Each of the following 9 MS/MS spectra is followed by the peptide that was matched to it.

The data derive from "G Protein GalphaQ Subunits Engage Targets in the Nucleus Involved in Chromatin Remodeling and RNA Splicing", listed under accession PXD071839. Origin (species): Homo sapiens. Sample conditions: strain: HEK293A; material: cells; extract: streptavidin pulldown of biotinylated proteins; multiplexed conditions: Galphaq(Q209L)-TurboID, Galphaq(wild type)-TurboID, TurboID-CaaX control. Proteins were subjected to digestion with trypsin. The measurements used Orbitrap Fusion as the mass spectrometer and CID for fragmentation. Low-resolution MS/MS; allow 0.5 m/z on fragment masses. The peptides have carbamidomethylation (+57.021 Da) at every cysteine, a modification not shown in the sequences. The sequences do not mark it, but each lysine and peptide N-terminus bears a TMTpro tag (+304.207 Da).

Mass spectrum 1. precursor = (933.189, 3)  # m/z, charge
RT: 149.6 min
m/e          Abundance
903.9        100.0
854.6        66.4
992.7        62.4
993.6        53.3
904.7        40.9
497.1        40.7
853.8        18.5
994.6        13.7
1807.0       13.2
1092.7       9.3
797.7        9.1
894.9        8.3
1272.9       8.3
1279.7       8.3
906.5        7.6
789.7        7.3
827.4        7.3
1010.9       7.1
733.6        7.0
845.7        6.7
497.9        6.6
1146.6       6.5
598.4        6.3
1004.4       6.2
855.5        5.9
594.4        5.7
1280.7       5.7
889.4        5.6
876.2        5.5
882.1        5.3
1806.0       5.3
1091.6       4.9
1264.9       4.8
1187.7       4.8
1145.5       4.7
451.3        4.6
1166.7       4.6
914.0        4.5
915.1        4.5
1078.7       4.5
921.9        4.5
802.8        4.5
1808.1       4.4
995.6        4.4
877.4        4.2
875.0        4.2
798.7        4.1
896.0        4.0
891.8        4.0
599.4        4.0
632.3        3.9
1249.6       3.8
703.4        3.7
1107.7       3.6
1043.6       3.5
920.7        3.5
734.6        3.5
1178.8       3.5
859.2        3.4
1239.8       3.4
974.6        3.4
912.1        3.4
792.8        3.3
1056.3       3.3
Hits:
1) TTDSGLTEGIWQLVPPSLFK 0.90
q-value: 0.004 | Neutral mass: 2796.545 Da
Fragment matches: 903.9 is b14(2+), 992.7 is y6, 497.1 is y6(2+), 853.8 is b13(2+), 797.7 is b12(2+), 894.9 is b14-H2O(2+) or b14-NH3(2+), 1279.7 is b10, 733.6 is b11(2+), 598.4 is y2, 594.4 is a3, 1280.7 is b10 13C, 1806.0 is b14, 451.3 is y1, 1166.7 is b9, 974.6 is y6-H2O

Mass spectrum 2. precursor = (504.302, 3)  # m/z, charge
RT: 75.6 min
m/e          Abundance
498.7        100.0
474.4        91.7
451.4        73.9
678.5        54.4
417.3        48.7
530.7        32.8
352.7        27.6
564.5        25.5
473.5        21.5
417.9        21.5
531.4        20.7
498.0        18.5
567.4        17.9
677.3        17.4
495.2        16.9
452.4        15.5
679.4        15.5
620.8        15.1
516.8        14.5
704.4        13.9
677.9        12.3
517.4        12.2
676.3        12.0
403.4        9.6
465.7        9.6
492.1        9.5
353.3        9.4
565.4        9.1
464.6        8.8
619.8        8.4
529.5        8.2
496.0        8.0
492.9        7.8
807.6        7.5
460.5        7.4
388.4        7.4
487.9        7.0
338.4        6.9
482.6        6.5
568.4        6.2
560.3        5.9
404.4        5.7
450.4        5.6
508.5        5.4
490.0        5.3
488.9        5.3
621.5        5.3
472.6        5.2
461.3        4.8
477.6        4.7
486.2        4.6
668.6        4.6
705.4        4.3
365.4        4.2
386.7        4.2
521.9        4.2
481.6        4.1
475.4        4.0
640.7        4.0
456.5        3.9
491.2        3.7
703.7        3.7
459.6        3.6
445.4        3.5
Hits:
1) VYHENIK 0.99
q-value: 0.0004 | Neutral mass: 1509.884 Da
Fragment matches: 498.7 is precursor-H2O(3+), 474.4 is b5(2+), 451.4 is y1, 678.5 is y3, 417.3 is b4(2+), 530.7 is b6(2+), 564.5 is y2, 567.4 is b2, 452.4 is y1 13C, 679.4 is y3 13C, 704.4 is b3, 565.4 is y2 13C, 807.6 is y4, 568.4 is b2 13C, 705.4 is b3 13C

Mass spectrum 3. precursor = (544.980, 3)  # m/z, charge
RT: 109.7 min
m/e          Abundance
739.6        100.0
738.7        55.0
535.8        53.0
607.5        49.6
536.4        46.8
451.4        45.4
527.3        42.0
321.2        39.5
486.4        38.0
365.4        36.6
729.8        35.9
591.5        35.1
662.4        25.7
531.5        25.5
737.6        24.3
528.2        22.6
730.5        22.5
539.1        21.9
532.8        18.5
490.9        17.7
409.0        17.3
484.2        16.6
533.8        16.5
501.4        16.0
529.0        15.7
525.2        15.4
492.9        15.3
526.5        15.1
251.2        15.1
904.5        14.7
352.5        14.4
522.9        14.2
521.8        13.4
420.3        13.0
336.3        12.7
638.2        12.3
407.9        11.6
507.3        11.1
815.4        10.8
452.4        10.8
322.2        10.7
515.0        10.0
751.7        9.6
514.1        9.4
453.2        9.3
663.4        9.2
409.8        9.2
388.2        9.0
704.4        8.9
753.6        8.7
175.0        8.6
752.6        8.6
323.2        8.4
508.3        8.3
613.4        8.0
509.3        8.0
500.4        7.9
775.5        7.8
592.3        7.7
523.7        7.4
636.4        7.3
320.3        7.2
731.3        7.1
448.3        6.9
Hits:
1) DLEIEVEGLRR 0.99
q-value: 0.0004 | Neutral mass: 1631.918 Da
Fragment matches: 607.5 is y10(2+), 486.4 is y8(2+), 365.4 is y6(2+), 729.8 is y6 or b10(2+), 662.4 is b3, 501.4 is y4, 420.3 is b1, 663.4 is b3 13C, 775.5 is b4

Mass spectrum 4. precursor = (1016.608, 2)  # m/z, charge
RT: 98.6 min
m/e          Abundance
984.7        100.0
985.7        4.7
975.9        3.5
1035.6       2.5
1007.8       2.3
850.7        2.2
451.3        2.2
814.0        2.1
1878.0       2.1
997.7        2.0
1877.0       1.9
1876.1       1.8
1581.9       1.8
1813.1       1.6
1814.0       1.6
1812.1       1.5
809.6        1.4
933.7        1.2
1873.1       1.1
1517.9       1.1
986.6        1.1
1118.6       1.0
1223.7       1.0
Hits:
1) LKM[Oxidation]PEMNIK 0.90
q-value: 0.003 | Neutral mass: 2031.201 Da
Fragment matches: 1035.6 is y6, 1007.8 is precursor-H2O(2+), 850.7 is b2, 451.3 is y1, 997.7 is b3, 1581.9 is b8, 1223.7 is b5

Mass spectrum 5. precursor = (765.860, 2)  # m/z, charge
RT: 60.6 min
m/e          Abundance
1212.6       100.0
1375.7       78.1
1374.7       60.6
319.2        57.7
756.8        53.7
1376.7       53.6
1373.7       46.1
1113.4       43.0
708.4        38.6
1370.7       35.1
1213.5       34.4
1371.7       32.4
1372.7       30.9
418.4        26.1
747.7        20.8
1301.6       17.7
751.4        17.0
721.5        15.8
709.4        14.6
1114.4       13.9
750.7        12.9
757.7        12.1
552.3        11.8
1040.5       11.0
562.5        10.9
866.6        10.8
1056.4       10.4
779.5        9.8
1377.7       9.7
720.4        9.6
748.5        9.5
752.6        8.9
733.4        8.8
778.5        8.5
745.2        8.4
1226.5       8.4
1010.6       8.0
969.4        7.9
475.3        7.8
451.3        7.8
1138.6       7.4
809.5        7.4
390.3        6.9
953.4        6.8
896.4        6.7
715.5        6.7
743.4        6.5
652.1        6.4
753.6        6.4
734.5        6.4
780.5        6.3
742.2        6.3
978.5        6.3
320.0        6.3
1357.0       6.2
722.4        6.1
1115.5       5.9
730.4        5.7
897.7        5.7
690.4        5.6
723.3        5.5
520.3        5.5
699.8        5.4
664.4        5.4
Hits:
1) LGSSCSGSGDSGR 0.99
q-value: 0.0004 | Neutral mass: 1529.705 Da
Fragment matches: 1212.6 is b10, 319.2 is y3, 756.8 is precursor-H2O(2+), 1113.4 is y12, 1213.5 is b10 13C, 418.4 is b1, 1114.4 is y12 13C, 1040.5 is b8, 562.5 is b3, 1056.4 is y11, 969.4 is y10, 475.3 is b2, 809.5 is b5, 390.3 is a1, 953.4 is b7, 896.4 is b6

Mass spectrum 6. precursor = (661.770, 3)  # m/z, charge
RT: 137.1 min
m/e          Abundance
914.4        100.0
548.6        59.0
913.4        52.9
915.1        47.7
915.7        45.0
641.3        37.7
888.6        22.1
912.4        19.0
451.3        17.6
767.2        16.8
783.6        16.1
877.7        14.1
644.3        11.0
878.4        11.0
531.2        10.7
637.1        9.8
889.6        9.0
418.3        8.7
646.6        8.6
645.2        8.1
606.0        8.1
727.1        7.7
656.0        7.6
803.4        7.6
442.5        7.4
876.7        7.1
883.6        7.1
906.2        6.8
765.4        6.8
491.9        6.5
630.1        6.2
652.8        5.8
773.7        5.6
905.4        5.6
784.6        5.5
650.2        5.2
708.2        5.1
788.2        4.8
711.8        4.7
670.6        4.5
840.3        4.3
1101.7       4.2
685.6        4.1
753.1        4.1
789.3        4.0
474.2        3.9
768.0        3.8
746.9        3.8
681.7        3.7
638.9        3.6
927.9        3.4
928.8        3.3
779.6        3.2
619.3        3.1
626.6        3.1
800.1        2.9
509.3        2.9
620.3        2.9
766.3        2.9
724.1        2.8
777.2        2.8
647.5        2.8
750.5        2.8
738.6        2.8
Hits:
1) LLLEDLVKK 0.99
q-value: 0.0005 | Neutral mass: 1982.288 Da
Fragment matches: 548.6 is y4(2+), 888.6 is b5, 451.3 is y1, 767.2 is b8(2+), 783.6 is y8(2+), 644.3 is b3, 889.6 is b5 13C, 418.3 is b1, 606.0 is y5(2+), 727.1 is y7(2+), 883.6 is y2, 670.6 is y6(2+)

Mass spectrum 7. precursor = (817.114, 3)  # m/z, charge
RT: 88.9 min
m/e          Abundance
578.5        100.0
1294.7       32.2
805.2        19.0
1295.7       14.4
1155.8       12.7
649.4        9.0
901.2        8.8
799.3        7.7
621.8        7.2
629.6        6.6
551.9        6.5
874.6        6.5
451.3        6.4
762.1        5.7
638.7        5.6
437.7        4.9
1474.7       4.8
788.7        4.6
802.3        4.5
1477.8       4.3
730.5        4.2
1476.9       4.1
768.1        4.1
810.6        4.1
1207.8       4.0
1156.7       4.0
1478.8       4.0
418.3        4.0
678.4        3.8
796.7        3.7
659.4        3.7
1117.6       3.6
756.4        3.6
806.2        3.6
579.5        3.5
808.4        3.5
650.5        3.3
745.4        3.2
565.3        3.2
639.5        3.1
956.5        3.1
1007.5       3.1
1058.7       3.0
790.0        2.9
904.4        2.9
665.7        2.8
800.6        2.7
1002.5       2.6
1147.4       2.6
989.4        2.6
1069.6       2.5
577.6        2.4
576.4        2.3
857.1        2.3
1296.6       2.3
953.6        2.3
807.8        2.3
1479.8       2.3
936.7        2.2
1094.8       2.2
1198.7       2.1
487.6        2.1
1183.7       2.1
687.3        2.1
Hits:
1) LPQSSSSESSPPSPQPTK 0.99
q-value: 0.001 | Neutral mass: 2448.320 Da
Fragment matches: 578.5 is y8(2+), 1294.7 is b10, 1295.7 is b10 13C, 1155.8 is y8, 649.4 is y3, 901.2 is b15(2+), 621.8 is y9(2+), 874.6 is y5, 451.3 is y1, 730.5 is b4, 1207.8 is b9, 1156.7 is y8 13C, 418.3 is b1, 650.5 is y3 13C, 1058.7 is y7

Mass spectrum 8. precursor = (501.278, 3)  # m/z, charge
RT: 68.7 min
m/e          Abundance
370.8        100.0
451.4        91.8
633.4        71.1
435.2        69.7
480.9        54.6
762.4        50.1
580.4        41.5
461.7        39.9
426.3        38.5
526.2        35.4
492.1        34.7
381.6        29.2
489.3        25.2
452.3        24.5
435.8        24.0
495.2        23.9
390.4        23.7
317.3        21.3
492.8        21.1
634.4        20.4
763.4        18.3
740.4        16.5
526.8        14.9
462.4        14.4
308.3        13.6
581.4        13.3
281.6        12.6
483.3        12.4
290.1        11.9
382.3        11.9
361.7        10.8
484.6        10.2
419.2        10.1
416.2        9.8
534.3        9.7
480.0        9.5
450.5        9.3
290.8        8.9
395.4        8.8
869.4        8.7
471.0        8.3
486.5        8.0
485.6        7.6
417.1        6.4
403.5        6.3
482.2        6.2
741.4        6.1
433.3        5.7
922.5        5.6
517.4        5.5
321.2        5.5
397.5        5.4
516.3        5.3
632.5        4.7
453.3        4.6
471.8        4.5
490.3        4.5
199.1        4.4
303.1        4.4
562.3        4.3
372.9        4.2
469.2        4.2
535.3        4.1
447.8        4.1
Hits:
1) QTVECEK 0.99
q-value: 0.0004 | Neutral mass: 1500.812 Da
Fragment matches: 370.8 is y3(2+), 451.4 is y1, 633.4 is b3, 435.2 is y4(2+), 762.4 is b4, 580.4 is y2, 461.7 is b5(2+), 426.3 is y4-H2O(2+), 526.2 is b6(2+), 381.6 is b4(2+), 452.3 is y1 13C, 634.4 is b3 13C, 763.4 is b4 13C, 740.4 is y3, 581.4 is y2 13C, 534.3 is b2, 290.8 is y2(2+), 869.4 is y4, 741.4 is y3 13C, 433.3 is b1, 922.5 is b5, 516.3 is b2-H2O, 562.3 is y2-H2O, 372.9 is b4-H2O(2+)

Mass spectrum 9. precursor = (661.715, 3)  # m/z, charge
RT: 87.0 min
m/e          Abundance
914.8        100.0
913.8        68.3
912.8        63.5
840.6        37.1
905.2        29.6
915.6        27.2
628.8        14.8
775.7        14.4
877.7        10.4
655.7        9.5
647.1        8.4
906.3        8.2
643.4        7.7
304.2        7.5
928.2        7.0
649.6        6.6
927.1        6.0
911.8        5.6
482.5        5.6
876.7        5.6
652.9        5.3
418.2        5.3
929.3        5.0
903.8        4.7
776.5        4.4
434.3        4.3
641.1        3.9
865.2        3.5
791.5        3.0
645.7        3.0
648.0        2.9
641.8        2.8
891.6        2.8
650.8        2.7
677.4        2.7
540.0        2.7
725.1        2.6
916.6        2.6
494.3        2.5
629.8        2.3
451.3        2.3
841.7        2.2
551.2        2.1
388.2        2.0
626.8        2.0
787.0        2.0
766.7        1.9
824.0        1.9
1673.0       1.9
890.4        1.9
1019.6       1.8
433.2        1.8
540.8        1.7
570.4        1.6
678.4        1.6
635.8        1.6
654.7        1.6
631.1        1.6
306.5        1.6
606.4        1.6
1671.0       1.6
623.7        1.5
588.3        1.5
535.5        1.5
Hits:
1) ETAAGGLTLKEER 0.99
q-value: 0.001 | Neutral mass: 1982.123 Da
Fragment matches: 840.6 is b11(2+), 905.2 is b12(2+), 775.7 is y12(2+), 655.7 is precursor-H2O(3+), 304.2 is y2, 434.3 is b1, 791.5 is b6, 677.4 is b4, 725.1 is y11(2+), 494.3 is b8-H2O(2+)